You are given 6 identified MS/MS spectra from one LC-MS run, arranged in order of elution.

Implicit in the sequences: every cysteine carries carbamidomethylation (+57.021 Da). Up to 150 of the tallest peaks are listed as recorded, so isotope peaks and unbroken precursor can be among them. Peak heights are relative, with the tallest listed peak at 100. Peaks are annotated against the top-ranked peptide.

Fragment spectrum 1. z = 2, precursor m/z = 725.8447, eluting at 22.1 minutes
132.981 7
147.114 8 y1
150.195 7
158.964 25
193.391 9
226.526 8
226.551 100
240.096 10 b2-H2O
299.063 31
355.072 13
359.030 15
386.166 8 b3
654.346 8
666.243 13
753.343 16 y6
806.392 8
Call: QEQQAIDAQYEK
Certainty: fairly confident, 90%
Mass error: +0.9 ppm
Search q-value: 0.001

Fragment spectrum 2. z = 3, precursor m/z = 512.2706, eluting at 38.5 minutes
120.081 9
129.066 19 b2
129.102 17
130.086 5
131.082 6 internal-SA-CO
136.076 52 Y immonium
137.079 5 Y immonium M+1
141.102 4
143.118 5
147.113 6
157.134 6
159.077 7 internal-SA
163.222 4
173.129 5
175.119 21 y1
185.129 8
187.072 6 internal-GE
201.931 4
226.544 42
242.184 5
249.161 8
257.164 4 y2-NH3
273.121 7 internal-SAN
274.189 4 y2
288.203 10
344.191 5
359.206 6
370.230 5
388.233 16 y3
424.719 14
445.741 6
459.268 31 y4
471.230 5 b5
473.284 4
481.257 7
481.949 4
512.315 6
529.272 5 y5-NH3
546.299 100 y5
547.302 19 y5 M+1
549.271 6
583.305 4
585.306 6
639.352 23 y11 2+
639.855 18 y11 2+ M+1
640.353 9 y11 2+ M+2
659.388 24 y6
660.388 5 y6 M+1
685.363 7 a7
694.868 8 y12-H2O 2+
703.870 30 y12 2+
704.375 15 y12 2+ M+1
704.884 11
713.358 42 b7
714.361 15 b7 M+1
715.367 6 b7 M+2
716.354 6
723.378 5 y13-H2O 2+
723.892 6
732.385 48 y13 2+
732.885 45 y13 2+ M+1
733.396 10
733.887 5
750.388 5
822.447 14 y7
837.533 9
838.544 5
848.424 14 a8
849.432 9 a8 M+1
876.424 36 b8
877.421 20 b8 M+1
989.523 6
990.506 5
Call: AGEGRLEYLSANVR
Certainty: confident, 99%
Mass error: +0.0 ppm
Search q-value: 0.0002

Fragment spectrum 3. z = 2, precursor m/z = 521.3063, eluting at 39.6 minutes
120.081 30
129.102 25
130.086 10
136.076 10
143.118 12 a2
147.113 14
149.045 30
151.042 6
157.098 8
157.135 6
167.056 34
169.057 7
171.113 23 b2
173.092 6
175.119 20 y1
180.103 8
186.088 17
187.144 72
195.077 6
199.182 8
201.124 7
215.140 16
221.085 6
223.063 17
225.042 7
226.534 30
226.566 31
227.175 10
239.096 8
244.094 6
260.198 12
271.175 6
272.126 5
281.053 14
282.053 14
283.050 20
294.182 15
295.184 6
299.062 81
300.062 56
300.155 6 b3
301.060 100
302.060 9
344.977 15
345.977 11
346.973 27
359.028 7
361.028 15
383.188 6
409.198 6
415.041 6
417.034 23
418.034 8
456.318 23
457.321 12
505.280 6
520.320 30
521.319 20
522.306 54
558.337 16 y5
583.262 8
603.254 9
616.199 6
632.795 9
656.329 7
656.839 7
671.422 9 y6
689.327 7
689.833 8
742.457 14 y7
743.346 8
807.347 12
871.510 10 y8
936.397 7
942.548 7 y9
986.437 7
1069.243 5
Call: VAEAIANVVR
Certainty: fairly confident, 90%
Mass error: +0.2 ppm
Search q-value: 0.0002

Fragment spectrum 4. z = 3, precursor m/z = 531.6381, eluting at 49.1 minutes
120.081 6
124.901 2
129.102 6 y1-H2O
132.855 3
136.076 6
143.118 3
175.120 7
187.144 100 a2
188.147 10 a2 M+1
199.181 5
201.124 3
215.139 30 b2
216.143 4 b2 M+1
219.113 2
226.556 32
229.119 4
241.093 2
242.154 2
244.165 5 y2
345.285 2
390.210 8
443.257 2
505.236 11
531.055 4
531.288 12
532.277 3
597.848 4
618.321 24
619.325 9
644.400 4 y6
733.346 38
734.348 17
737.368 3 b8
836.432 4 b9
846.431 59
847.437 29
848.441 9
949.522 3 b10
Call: TLAAHGADVLLVTSPK
Certainty: fairly confident, 90%
Mass error: -0.6 ppm
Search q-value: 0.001
Apparently also in the isolation window: TLLDIDNTR/2 at m/z 530.79, with y1 175.120, y3 390.210, y4 505.236, y5 618.321, y6 733.346, y7 846.431

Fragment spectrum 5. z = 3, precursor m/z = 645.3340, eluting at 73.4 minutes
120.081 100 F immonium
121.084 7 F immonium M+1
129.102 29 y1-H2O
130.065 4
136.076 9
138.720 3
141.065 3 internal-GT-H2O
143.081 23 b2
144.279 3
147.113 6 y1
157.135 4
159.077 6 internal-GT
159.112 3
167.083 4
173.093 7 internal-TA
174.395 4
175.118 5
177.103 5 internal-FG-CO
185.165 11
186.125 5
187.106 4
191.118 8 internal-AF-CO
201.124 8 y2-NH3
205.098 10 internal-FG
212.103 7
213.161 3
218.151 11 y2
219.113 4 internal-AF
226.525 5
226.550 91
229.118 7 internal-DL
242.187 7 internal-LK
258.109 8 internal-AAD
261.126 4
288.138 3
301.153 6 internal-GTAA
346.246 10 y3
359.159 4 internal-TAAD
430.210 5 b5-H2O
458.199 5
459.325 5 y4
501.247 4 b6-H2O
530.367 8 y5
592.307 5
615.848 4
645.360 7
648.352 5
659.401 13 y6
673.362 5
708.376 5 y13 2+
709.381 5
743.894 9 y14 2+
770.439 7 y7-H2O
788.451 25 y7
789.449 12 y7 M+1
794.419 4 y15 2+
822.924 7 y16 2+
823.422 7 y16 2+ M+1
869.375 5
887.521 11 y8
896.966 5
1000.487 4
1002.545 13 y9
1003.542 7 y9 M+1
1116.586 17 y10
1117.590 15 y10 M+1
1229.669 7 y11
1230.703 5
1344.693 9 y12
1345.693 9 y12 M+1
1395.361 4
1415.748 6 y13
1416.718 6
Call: AAFGTAADLNDVEEALKAK
Certainty: confident, 99%
Mass error: +0.5 ppm
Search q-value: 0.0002

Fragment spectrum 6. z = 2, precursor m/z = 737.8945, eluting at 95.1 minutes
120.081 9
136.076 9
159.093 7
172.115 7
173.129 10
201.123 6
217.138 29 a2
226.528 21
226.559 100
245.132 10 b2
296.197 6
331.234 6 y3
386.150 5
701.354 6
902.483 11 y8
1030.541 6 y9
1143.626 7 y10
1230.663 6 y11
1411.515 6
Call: MLSLQDIEDVALK
Certainty: fairly confident, 90%
Mass error: -0.3 ppm
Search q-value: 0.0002

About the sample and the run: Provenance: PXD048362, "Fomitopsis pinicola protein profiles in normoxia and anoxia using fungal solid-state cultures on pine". Biological source: Fomitopsis pinicola. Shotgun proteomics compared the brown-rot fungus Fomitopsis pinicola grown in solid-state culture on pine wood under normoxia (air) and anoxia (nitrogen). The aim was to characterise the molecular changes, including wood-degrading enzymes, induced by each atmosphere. The enzyme used for digestion was trypsin. Note that the instrument was Orbitrap Exploris 480.